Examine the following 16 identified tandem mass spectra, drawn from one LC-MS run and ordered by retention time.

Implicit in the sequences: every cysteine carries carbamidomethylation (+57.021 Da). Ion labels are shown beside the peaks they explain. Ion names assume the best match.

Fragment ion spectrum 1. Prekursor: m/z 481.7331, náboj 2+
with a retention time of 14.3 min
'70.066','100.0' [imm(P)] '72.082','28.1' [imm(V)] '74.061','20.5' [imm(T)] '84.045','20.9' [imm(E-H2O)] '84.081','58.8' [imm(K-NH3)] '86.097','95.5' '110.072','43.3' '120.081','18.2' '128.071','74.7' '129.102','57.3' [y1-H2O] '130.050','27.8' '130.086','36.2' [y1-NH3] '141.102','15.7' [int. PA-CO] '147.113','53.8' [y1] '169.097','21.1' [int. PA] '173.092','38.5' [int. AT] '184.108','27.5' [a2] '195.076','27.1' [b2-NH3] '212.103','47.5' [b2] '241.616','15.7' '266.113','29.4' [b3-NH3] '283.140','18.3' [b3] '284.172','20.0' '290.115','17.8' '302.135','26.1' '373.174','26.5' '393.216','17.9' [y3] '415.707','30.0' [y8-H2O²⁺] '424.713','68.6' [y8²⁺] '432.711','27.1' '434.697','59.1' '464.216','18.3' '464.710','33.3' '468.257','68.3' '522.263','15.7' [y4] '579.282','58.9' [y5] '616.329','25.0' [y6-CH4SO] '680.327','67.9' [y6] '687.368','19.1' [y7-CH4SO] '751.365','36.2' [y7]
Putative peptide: NPATGEM(+15.99)VK
Certainty: 99%
Could also be: -
Precursor mass error: -2.3 ppm
Order taken from the database: M7-V8

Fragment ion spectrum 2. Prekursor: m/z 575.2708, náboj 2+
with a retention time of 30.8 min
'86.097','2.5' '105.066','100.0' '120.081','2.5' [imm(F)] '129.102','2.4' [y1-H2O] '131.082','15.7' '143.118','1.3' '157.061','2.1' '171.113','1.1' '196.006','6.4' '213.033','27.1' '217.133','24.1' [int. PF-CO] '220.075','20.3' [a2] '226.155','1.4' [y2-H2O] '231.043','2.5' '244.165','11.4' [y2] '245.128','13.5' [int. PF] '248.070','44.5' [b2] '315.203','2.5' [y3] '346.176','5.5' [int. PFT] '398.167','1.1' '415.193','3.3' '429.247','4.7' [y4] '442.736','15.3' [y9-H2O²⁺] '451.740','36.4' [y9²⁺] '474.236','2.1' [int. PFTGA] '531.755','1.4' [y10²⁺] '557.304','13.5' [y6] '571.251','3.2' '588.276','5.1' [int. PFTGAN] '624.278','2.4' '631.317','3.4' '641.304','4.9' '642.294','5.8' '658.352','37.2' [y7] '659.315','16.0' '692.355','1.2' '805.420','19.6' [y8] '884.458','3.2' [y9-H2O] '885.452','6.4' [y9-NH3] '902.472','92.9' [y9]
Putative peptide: SCPFTGANAPK
Certainty: 99%
Could also be: -
Precursor mass error: -1.2 ppm
Order taken from the database: G6-A7, P10-K11

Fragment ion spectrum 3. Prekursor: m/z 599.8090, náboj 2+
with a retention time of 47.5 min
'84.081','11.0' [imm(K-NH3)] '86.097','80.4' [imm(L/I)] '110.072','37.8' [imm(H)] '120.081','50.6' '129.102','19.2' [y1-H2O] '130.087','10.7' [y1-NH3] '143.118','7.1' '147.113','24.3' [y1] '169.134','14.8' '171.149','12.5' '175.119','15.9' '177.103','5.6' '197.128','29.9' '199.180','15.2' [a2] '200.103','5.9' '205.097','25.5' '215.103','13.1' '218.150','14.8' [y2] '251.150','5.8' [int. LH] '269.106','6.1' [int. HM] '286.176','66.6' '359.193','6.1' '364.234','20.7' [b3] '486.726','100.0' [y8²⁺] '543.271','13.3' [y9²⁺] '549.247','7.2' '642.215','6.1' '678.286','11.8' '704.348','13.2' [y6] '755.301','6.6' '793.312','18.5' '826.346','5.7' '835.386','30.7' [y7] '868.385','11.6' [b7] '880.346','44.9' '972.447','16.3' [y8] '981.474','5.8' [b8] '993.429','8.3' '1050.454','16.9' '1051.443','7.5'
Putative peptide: LLHMEDELAK
Certainty: 99%
Could also be: -
Precursor mass error: -2.4 ppm
Order taken from the database: E5-E7
Likely co-fragmented peptide: FGLSDEQMDR (2+, m/z 599.26): y1 175.119, b2 205.097, y4 549.247, y5 678.286, y6 793.312, y7 880.346, y8 993.429, y9 1050.454

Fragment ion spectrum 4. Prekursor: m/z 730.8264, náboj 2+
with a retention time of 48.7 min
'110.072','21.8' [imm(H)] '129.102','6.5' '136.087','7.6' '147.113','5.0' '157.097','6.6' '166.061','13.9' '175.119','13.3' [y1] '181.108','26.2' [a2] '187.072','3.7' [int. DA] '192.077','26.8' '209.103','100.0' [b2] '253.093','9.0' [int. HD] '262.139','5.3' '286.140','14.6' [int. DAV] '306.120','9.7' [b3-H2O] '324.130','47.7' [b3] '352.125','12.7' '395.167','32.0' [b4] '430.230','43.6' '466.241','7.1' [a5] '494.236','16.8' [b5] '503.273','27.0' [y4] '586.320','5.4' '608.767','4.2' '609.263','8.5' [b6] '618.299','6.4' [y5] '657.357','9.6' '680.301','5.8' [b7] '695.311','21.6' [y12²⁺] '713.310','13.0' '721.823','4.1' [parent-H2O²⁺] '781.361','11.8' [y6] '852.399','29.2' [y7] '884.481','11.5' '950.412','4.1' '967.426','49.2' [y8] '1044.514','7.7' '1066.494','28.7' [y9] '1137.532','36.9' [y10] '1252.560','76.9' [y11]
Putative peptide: AHDAVDAYDAAWR
Certainty: 90%
Could also be: -
Precursor mass error: -6.7 ppm
Order taken from the database: A10-W12

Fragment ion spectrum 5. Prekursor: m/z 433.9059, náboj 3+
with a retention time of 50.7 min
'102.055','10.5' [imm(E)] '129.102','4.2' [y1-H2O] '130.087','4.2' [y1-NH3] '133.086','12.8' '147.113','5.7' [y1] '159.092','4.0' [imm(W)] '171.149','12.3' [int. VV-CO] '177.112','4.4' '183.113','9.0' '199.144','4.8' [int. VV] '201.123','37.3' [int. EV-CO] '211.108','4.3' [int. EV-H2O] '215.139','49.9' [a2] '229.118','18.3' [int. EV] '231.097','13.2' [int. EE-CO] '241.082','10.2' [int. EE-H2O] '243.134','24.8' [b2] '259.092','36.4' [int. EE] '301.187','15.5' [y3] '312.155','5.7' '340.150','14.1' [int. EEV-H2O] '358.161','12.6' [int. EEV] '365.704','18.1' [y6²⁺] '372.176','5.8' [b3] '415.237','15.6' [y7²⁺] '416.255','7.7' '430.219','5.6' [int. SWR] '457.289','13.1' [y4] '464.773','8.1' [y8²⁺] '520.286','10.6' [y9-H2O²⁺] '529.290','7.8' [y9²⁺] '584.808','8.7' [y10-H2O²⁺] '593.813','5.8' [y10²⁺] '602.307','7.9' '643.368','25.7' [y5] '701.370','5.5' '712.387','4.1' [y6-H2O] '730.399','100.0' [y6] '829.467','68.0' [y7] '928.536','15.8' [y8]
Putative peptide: IEEVVSWRPGK
Certainty: 99%
Could also be: -
Precursor mass error: -1.9 ppm
Order taken from the database: P9-G10

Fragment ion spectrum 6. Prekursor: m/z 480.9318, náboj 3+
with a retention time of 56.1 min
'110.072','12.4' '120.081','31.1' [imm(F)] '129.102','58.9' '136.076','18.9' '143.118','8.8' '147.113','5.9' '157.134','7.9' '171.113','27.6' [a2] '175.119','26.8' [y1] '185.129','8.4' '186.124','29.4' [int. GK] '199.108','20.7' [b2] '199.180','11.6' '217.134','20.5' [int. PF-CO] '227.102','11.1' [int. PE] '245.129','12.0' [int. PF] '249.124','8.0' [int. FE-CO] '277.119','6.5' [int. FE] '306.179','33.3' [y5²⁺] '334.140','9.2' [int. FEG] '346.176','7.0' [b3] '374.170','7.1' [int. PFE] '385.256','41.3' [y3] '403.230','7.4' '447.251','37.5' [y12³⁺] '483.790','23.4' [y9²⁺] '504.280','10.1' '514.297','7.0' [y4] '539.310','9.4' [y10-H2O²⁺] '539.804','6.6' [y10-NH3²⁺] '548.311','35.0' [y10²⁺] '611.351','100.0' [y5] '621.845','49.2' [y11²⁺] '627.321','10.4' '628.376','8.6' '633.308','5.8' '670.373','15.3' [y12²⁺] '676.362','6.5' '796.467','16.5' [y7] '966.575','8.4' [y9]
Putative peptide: TPFEGLGKPEPLR
Certainty: 99%
Could also be: -
Precursor mass error: -2.6 ppm
Order taken from the database: G5-L6, G7-K8, P11-L12

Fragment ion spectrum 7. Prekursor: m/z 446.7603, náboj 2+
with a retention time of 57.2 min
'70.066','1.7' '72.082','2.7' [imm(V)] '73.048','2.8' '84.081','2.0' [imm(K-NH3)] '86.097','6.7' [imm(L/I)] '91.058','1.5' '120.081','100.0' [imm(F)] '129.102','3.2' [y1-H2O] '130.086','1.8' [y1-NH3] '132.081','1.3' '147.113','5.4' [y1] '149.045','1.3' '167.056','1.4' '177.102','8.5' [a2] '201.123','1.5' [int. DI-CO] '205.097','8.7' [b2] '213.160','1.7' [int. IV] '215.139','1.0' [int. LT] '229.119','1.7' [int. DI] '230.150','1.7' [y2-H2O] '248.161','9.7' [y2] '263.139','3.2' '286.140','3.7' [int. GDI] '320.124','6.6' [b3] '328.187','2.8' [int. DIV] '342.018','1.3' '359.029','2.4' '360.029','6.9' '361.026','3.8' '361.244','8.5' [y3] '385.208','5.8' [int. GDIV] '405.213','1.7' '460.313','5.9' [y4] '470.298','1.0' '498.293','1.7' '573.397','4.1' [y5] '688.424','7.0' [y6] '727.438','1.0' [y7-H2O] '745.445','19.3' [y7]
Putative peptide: FGDIVLTK
Certainty: 99%
Could also be: -
Precursor mass error: -0.6 ppm
Order taken from the database: none

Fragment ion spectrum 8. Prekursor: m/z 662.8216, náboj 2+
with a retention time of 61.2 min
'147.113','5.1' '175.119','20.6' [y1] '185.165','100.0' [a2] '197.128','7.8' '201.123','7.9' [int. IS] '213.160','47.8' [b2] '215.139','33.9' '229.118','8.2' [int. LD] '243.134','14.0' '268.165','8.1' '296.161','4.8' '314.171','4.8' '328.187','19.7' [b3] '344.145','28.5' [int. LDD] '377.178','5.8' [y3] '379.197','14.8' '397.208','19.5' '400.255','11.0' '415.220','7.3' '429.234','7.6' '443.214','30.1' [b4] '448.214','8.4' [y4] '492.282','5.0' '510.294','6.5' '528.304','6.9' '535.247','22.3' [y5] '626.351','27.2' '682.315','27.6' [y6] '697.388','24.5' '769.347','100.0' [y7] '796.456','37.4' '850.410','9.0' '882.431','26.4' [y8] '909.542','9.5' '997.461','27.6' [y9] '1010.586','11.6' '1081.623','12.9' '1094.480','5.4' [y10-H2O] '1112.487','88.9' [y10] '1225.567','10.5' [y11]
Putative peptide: VLDDISFSASDR
Certainty: 99%
Could also be: -
Precursor mass error: -1.5 ppm
Order taken from the database: S10-D11
Likely co-fragmented peptide: EIATIVAPEGPVK (2+, m/z 662.38): y1 147.113, b2 243.134, b3 314.171, y4 400.255, b4 415.220, b5 528.304, y6 626.351, y7 697.388, y8 796.456, y9 909.542, y10 1010.586, y11 1081.623

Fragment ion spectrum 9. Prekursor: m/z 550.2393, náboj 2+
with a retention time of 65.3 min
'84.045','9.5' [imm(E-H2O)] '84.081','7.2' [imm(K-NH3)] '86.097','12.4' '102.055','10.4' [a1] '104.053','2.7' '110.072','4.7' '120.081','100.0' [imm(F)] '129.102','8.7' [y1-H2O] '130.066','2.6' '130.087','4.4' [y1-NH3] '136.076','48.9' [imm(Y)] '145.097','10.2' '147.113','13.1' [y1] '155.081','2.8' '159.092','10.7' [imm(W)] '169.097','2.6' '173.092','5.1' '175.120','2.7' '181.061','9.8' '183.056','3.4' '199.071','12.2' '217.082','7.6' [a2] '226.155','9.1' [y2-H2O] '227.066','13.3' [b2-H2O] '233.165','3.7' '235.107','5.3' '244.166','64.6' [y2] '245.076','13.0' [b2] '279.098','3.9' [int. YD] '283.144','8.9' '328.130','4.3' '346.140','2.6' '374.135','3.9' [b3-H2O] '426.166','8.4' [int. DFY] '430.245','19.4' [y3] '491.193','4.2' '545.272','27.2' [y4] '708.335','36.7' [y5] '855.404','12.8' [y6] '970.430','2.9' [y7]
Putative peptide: EDFYDWPK
Certainty: 99%
Could also be: -
Precursor mass error: -1.6 ppm
Order taken from the database: none

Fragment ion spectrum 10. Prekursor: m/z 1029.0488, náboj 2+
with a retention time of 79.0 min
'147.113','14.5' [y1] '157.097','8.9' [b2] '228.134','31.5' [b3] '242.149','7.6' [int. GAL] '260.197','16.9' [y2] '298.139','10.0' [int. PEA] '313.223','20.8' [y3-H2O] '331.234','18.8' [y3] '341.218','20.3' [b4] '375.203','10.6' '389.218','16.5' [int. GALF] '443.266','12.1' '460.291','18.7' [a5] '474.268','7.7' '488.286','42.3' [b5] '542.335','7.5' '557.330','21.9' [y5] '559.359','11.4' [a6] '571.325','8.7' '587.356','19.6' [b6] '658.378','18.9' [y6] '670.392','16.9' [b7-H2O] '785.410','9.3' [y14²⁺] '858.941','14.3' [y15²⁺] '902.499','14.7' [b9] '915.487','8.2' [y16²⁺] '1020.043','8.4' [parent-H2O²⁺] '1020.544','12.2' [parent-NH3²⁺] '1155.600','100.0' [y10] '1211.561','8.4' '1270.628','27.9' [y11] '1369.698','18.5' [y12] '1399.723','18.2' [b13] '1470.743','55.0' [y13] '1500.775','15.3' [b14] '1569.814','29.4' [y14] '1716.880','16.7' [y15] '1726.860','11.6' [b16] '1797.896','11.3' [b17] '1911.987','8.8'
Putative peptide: VGALFVTVDPERDTPEALK
Certainty: 99%
Could also be: -
Precursor mass error: -0.5 ppm
Order taken from the database: V1-G2, P10-D13, P15-E16

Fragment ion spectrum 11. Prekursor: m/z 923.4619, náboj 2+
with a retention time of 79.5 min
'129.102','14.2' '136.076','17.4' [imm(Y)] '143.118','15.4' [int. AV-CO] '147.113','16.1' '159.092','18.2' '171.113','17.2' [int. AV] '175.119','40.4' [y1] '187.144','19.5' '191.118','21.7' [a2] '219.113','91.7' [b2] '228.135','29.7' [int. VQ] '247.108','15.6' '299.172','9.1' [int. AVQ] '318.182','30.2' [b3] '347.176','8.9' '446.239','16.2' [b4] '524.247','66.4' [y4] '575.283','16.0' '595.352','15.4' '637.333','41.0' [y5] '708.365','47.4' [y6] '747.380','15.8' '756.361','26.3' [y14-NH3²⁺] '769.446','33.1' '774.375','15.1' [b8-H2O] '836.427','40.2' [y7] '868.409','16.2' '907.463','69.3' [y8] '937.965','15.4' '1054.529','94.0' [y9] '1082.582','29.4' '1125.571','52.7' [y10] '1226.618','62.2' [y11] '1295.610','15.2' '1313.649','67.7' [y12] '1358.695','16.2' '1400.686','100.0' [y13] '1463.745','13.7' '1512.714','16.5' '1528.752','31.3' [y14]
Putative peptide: FAVQSSTAFAQAIGYER
Certainty: 99%
Could also be: -
Precursor mass error: +1.9 ppm
Order taken from the database: F1-A2, G14-E16

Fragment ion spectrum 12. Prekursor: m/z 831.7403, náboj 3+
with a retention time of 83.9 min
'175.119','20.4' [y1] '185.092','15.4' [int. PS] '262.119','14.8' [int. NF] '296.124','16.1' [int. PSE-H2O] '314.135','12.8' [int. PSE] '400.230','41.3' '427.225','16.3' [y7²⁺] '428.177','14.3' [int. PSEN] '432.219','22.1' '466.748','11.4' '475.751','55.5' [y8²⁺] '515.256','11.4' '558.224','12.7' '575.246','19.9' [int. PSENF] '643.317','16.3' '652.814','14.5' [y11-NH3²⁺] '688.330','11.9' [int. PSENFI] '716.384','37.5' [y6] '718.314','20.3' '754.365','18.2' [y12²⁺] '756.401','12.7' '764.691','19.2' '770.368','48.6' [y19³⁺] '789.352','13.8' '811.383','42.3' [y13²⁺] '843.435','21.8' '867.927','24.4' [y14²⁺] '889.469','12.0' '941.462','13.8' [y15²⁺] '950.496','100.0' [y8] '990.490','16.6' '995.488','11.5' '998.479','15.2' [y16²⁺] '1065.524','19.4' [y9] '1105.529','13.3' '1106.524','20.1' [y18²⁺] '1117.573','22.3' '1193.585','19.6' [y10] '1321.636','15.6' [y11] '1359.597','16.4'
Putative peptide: IAPSENFINWQQDPHGNWLAR
Certainty: 99%
Could also be: -
Precursor mass error: +0.2 ppm
Order taken from the database: I1-A2, S4-E5, G16-A20

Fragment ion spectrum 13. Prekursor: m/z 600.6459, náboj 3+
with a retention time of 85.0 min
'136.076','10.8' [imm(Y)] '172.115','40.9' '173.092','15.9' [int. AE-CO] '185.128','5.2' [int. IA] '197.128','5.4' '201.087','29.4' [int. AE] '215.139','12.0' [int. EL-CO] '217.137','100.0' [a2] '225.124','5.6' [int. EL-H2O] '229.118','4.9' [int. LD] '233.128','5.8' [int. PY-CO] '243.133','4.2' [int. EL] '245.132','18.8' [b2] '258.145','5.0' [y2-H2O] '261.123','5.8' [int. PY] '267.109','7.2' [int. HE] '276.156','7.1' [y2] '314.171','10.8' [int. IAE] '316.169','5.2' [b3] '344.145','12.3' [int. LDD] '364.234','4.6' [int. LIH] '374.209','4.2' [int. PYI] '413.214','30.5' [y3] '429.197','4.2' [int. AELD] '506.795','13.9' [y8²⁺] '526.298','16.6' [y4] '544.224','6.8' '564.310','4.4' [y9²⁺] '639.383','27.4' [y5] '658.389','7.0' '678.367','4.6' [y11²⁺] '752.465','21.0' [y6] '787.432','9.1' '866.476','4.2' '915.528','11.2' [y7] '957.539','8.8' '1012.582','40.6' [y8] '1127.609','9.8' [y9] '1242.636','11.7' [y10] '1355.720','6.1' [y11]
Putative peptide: MIAELDDPYILIHEK
Certainty: 99%
Could also be: -
Precursor mass error: -0.9 ppm
Order taken from the database: M1-I2, E14-K15

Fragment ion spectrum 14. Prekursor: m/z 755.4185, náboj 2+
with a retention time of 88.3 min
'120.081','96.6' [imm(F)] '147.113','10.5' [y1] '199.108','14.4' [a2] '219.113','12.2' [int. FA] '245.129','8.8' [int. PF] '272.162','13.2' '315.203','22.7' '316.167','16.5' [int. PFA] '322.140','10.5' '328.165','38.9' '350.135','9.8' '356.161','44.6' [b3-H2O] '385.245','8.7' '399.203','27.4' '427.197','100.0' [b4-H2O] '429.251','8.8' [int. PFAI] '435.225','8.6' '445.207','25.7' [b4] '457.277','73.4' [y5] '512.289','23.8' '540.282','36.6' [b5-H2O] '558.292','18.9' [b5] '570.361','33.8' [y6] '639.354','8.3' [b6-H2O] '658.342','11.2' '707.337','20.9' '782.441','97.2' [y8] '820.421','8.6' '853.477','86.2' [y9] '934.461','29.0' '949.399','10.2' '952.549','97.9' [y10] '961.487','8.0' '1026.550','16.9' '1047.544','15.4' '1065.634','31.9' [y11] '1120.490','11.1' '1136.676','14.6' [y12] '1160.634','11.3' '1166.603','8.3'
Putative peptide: EPFAIVAPDLPGGVK
Certainty: 99%
Could also be: -
Precursor mass error: -0.9 ppm
Order taken from the database: E1-F3, P8-D9, P11-V14

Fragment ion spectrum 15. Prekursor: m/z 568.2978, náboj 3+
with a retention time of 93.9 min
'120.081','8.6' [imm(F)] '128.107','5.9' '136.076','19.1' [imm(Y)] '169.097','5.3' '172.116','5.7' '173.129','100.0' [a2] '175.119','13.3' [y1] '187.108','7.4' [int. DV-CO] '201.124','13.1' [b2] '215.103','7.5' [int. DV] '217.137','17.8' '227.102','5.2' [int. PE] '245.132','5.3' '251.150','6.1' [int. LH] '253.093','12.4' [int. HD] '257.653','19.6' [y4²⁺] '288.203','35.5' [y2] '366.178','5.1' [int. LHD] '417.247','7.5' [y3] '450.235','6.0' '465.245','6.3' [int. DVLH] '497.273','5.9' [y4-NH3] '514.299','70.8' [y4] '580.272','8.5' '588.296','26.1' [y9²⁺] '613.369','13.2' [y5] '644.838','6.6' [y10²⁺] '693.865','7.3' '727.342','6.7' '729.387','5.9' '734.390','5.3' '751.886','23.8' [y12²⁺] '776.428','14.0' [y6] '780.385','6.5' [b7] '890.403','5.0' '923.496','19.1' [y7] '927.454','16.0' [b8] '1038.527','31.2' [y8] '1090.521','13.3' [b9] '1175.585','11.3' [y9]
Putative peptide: SIDVLHDFYVPEIR
Certainty: 99%
Could also be: -
Precursor mass error: -0.6 ppm
Order taken from the database: S1-I2, D3-V4

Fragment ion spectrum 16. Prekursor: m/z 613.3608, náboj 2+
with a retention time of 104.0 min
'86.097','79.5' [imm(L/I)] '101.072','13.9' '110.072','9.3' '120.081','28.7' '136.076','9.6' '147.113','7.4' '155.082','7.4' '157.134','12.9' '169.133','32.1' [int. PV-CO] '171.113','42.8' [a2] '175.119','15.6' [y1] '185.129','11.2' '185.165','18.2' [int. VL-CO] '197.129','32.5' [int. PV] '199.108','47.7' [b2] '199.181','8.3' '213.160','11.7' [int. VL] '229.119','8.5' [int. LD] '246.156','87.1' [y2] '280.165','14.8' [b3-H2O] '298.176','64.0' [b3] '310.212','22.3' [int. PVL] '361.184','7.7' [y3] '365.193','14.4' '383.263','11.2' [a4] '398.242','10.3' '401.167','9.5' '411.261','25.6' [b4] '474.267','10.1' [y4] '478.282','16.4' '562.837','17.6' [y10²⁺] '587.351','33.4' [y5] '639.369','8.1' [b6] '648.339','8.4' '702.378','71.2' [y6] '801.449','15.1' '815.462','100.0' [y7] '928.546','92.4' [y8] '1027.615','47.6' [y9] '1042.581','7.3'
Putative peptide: TPVLLDLLDAR
Certainty: 99%
Could also be: -
Precursor mass error: -0.6 ppm
Order taken from the database: none

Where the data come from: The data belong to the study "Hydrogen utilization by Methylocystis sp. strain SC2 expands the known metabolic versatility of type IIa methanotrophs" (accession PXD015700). Organism(s): Methylocystis hydrogenophila. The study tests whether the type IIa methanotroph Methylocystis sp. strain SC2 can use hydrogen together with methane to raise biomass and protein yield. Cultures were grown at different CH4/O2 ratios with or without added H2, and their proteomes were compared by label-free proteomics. Sample conditions: strain: SC2; material: cells. The protease used was trypsin. These spectra were measured on Q Exactive.